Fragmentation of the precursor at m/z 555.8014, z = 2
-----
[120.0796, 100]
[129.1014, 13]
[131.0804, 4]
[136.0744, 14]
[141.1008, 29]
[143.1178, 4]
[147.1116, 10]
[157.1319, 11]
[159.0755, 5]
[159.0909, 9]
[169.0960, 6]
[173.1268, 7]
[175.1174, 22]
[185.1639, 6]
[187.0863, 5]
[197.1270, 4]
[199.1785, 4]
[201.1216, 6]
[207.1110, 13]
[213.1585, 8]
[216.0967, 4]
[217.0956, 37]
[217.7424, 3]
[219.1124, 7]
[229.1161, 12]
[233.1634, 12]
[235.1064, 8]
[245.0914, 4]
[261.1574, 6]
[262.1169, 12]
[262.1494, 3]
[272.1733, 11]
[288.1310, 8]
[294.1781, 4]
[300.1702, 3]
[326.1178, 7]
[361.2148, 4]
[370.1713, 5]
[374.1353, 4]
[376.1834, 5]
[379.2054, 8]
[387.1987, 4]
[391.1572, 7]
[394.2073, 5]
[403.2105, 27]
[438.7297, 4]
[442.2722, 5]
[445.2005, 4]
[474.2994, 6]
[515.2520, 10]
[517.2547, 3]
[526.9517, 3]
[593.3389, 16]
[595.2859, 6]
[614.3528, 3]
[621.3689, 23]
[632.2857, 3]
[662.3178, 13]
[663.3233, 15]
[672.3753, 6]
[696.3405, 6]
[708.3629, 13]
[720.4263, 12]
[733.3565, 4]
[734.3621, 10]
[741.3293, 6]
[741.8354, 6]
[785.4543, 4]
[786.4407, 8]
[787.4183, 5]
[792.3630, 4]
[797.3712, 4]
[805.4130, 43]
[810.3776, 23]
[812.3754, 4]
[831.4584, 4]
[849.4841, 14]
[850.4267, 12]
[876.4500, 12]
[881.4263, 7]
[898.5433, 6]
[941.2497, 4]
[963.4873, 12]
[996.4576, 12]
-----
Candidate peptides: {"FNEVFLVSR": "firm"}
Elemental formula: C52H79N13O14 | Precursor mass error: +1.2 ppm | Matched intensity: 26% | Cleavages seen: 7 of 8 | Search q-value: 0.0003
Annotation:
mz,ion
120.0796,imm(F)
175.1174,y1
245.0914,b2-NH3
262.1169,b2
262.1494,y2
361.2148,y3
374.1353,b3-NH3
391.1572,b3
474.2994,y4
621.3689,y5
720.4263,y6
733.3565,b6-NH3
831.4584,y7-H2O
849.4841,y7
Probable second peptide in the scan: IDFAFGAPDR/2 at m/z 554.77, with b2 229.1161, b3 376.1834, y3 387.1987, y5 515.2520, y6 662.3178

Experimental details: Protein digestion was performed with trypsin. MS/MS on Orbitrap Exploris 480, fragmentation by HCD.